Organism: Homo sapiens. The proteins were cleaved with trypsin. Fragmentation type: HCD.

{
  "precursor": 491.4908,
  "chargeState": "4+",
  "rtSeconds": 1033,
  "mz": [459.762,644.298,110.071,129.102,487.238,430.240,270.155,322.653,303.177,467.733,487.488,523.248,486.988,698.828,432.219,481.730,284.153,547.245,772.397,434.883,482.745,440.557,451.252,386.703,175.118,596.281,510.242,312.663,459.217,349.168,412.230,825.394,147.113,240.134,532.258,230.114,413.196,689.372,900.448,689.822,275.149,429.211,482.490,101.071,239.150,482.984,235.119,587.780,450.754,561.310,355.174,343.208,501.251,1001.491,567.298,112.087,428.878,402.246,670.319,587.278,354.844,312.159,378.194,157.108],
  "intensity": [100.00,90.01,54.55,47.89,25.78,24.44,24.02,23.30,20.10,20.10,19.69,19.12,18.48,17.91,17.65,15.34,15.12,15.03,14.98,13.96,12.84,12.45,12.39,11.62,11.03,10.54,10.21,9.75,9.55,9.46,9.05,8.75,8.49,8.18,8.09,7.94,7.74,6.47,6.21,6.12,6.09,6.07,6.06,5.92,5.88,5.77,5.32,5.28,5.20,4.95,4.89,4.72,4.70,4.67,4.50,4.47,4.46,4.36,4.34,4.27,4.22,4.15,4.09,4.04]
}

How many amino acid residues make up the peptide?
It contains 17 residues.

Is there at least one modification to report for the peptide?
No, none to report.

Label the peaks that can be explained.
immonium Q = 101.07, immonium H = 110.07, immonium R-NH3 = 112.09, y1-H2O = 157.11, y1 = 175.12, TQ internal = 230.11, b5-H2O++ = 275.15, b5++ = 284.15, y2 = 303.18, b6++ = 312.66, y5++ = 322.65, b3 = 343.21, b10+++ = 355.17, y6++ = 386.70, a4 = 402.25, b4-H2O = 412.23, b8++ = 413.20, b4 = 430.24, y3 = 432.22, b12+++ = 440.56, b9++ = 481.73, p-H2O++++ = 486.99, p-NH3++++ = 487.24, p-NH3++++ 13C = 487.49, y8++ = 501.25, b10-H2O++ = 523.25, b10++ = 532.26, y4 = 547.25, b5 = 567.30, b11-H2O++ = 587.28, b11-H2O++ 13C = 587.78, b11++ = 596.28, y5 = 644.30, y11++ = 670.32, y12-H2O++ = 689.82, y12++ = 698.83, y6 = 772.40, b8 = 825.39, y7 = 900.45, y8 = 1001.49

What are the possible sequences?
RSVSHGSNHTQKPDEQR (confidence 99%)

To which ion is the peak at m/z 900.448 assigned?
The annotation at m/z 900.448 is y7, which stands for the last 7 residues (QKPDEQR), charge 1+.

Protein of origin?
Protein PRRC2C (PRRC2C, Q9Y520), residues 923 to 939.